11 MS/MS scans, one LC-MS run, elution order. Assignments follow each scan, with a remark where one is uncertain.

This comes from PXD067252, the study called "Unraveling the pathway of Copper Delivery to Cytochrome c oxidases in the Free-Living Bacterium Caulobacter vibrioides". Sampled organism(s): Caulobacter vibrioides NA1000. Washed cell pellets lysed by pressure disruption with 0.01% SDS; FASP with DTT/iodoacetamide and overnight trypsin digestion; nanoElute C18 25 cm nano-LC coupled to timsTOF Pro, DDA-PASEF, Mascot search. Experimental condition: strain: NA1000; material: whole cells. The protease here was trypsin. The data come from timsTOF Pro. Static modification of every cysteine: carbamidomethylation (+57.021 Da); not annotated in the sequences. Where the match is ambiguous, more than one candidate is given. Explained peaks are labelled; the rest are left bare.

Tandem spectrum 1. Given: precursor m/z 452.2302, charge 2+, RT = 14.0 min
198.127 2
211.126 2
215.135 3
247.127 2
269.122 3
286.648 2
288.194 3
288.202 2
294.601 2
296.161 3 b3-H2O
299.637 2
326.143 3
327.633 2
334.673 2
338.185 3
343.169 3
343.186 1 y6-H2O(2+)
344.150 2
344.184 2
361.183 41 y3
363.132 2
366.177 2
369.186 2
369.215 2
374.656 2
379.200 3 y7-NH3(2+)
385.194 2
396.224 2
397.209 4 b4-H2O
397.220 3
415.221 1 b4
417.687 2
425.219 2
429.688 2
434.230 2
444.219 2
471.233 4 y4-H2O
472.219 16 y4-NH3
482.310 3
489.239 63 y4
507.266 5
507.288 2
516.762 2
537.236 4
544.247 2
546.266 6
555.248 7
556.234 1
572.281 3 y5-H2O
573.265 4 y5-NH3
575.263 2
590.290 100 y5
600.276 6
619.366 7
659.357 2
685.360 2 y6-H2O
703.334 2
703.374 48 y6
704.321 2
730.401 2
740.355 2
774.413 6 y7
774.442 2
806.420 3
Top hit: EALTQGQ[+0.9840]R
Confidence: high, 95%
Elemental formula: C36H62N12O15
Mass error: +0.1 ppm
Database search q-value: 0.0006
Neutral mass: 902.446 Da

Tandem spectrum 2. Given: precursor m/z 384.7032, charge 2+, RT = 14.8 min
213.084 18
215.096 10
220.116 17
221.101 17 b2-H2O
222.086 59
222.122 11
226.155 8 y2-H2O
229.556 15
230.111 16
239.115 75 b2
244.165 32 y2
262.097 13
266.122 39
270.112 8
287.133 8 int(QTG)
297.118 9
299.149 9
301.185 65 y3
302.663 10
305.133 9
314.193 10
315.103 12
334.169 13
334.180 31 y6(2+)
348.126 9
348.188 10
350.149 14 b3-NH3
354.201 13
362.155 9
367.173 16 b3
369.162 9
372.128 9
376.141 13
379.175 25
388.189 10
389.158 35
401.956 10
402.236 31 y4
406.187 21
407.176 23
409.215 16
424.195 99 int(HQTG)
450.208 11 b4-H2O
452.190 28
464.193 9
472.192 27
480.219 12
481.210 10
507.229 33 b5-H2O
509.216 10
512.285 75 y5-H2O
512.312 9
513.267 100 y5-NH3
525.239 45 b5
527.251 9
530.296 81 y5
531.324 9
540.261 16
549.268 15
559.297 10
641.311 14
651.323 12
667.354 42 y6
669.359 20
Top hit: THQTGPK
Confidence: very high, 98%
Elemental formula: C32H53N11O11
Mass error: -1.0 ppm
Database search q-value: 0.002
Neutral mass: 767.392 Da

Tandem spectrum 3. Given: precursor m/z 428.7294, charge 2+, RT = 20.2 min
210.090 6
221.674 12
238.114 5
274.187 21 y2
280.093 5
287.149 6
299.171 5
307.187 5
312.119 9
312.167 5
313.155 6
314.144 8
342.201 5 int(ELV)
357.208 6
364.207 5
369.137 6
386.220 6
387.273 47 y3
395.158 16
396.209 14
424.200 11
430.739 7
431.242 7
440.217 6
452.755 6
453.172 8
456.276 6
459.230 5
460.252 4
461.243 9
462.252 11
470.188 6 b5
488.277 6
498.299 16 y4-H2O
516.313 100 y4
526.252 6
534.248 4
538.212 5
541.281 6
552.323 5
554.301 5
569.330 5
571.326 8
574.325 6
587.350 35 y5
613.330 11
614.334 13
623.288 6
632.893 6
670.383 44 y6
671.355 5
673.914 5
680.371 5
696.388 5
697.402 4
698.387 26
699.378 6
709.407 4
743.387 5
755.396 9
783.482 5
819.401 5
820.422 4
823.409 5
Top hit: GET[-18.0106]AELVR
Confidence: high, 90%
Elemental formula: C36H61N11O13
Mass error: -0.9 ppm
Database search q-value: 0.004
Neutral mass: 855.444 Da

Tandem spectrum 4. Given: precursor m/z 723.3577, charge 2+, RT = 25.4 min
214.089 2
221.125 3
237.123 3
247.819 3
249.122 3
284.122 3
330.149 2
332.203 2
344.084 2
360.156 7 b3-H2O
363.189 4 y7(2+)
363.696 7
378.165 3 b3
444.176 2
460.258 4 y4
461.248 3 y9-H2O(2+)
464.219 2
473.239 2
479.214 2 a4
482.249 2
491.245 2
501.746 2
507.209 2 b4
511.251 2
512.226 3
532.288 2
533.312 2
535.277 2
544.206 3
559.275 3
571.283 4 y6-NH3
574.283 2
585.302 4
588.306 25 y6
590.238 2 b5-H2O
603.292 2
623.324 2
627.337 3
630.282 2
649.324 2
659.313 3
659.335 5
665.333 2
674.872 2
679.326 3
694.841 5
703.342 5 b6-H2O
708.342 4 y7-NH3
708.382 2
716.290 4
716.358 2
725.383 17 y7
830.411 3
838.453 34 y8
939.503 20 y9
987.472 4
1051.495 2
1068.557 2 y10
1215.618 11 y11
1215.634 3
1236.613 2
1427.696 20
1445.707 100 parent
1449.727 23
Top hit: Q[+0.9840]TFETLHGAEGVR
Confidence: high, 95%
Elemental formula: C62H96N18O22
Mass error: +4.3 ppm
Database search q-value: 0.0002
Neutral mass: 1444.701 Da

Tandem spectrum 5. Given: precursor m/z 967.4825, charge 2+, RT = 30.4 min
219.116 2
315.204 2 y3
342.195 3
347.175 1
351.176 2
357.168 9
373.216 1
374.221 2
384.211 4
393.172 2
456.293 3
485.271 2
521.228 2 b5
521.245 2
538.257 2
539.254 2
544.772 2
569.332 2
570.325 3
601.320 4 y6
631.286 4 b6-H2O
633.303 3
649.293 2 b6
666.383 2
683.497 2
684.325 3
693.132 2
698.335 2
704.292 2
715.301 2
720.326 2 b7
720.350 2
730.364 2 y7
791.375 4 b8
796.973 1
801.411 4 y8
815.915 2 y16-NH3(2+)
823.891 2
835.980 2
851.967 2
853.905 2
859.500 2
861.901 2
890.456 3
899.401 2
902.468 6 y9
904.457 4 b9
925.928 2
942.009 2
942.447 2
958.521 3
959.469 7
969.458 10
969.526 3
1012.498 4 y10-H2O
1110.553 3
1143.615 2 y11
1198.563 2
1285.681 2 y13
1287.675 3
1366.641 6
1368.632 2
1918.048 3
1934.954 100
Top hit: ASQAYQAALQTAQ[+0.9840]TQGPAK
Confidence: low, 40%
Could also be: ASQAYQAALQTAQTQ[+0.9840]GPAK [very low, 35%]
The fragments leave the site open.
Neutral mass: 1932.950 Da

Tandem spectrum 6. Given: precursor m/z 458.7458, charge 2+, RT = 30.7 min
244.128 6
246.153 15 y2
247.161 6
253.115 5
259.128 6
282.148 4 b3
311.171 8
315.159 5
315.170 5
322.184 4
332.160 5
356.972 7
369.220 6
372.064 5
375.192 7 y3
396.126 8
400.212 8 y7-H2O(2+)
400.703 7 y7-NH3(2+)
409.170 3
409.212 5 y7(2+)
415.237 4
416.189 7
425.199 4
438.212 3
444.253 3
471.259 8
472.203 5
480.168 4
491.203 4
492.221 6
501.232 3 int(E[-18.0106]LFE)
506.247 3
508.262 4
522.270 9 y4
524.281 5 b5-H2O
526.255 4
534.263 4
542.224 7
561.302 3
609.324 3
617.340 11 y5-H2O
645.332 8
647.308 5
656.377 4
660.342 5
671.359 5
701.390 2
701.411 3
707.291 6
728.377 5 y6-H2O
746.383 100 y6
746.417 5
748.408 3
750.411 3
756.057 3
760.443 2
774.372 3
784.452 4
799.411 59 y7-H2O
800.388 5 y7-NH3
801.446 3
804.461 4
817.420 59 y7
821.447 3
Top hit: VAE[-18.0106]LFEAR
Confidence: moderate, 75%
Could also be: VAELFE[-18.0106]AR [very low, 5%]
The fragments leave the site open.
Neutral mass: 915.477 Da

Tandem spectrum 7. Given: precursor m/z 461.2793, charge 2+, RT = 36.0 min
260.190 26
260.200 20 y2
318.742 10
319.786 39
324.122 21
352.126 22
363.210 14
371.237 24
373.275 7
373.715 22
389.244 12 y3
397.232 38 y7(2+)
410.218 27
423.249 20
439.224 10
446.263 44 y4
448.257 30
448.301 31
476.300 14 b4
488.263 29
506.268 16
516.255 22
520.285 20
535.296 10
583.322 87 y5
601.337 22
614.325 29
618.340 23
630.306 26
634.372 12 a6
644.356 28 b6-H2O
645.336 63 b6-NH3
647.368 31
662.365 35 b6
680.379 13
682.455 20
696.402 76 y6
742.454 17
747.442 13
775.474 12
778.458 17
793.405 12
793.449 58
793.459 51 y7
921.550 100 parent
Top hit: KPLHGEIK
Confidence: very high, 99%
Elemental formula: C42H72N12O11
Mass error: -0.3 ppm
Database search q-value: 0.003
Neutral mass: 920.544 Da

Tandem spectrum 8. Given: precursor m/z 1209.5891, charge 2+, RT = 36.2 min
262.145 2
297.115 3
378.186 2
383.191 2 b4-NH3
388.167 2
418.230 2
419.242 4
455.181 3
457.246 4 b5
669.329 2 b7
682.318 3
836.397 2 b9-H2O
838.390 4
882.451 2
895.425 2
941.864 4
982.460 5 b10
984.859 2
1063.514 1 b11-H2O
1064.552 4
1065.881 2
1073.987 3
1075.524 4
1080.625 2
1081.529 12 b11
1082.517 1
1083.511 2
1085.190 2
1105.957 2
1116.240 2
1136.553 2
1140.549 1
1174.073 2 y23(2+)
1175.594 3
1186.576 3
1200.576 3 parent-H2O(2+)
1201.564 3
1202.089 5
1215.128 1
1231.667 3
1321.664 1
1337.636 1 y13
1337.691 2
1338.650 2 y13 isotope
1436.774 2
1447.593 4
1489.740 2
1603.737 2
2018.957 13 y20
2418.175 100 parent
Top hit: ATVQGPDGQQVPVQ[+0.9840]MGSYGVGVSR
Confidence: low, 40%
Neutral mass: 2417.164 Da

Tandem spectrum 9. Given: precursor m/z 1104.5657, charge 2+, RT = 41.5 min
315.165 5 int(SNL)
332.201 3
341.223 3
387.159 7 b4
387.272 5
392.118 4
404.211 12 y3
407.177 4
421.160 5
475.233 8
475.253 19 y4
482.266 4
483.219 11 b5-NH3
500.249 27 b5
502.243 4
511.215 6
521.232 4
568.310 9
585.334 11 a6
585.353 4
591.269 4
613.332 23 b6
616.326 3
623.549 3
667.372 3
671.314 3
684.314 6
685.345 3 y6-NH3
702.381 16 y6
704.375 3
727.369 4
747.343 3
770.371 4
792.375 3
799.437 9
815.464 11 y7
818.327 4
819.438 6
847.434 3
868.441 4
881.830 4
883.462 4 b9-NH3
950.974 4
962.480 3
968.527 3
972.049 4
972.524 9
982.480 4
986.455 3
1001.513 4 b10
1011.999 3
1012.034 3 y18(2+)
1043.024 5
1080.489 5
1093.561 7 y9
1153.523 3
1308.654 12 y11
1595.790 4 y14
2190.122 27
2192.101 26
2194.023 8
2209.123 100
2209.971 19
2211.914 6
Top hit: NASNLISTVTNN[+0.9840]YINIAEQK
Confidence: high, 90%
Could also be: NASNLISTVTN[+0.9840]NYINIAEQK [very low, 5%]
The fragments leave the site open.
Elemental formula: C94H154N26O35
Mass error: +4.5 ppm
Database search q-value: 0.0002
Neutral mass: 2207.117 Da

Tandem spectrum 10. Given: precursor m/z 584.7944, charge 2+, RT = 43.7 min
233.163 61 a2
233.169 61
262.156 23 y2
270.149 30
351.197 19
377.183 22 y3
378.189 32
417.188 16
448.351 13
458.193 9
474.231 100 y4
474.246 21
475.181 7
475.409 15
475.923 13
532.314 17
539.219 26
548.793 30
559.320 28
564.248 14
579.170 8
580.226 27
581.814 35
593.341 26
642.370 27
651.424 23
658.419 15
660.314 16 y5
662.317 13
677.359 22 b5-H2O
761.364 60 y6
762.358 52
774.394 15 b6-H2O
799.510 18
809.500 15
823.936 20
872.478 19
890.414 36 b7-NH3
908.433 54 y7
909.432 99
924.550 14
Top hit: FLFTWPN[+0.9840]SR
Confidence: very high, 98%
Elemental formula: C57H77N13O14
Mass error: +2.5 ppm
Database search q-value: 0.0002
Neutral mass: 1167.574 Da

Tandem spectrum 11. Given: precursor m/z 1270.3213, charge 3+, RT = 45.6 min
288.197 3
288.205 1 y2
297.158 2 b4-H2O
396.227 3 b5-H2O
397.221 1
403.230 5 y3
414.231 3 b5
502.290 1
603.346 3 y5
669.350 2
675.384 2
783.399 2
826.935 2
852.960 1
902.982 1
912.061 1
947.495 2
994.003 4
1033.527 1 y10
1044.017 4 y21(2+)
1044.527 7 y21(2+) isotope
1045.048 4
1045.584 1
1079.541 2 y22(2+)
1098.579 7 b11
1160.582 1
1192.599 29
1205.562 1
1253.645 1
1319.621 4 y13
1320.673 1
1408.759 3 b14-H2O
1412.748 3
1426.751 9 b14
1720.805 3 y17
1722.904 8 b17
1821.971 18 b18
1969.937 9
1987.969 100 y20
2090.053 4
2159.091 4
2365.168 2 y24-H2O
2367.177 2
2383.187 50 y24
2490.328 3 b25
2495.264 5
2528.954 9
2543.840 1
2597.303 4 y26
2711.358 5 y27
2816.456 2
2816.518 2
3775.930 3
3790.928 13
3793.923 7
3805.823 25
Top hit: ASGVVNTENLLNTLPQAVPGITSNVNN[+0.9840]GSNGTATVDLR
Confidence: moderate, 70%
Could also be: ASGVVNTENLLNTLPQAVPGITSNVNNGSN[+0.9840]GTATVDLR [very low, 15%]
The fragments leave the site open.
Neutral mass: 3807.942 Da